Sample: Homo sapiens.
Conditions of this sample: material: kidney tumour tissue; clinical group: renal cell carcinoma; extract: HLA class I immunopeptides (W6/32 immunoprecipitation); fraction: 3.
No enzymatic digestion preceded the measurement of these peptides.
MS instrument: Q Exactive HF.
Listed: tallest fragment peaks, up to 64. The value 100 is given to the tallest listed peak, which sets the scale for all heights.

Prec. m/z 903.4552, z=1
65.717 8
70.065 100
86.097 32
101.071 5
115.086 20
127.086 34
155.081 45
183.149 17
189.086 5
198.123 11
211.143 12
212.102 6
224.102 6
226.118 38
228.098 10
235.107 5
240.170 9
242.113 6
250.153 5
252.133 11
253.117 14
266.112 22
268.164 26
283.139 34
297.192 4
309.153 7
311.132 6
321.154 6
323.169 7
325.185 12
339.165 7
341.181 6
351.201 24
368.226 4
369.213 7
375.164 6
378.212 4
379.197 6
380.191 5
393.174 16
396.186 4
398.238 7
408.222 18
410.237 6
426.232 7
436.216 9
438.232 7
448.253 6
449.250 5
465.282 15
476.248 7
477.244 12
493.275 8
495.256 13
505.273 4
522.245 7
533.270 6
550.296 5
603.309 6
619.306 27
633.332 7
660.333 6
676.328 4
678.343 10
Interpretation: PQGPLGTSF
Probability: 99%
Error: -2.1 ppm
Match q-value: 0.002
Protein match: Thioredoxin-interacting protein (TXNIP, Q9H3M7)
Location: 106-114
Taxon: Homo sapiens
Observed mass: 902.448 Da
Order not shown by the fragments: P1-Q2, S8-F9
Interpreted peaks: {"imm P": 70.065, "b2": 226.118, "b3": 283.139, "imm L/I": 86.097, "int GPL": 268.164, "y4-H2O": 393.174, "a5": 465.282, "y2": 253.117, "int GPLG": 325.185, "a2": 198.123, "y7": 678.343, "b5": 493.275, "int PLGT": 369.213, "b7-H2O": 633.332, "b5-NH3": 476.248, "b6-NH3": 533.270, "y7-H2O": 660.333, "y6-H2O": 603.309, "imm Q": 101.071, "b6": 550.296, "y2-H2O": 235.107, "b4": 380.191}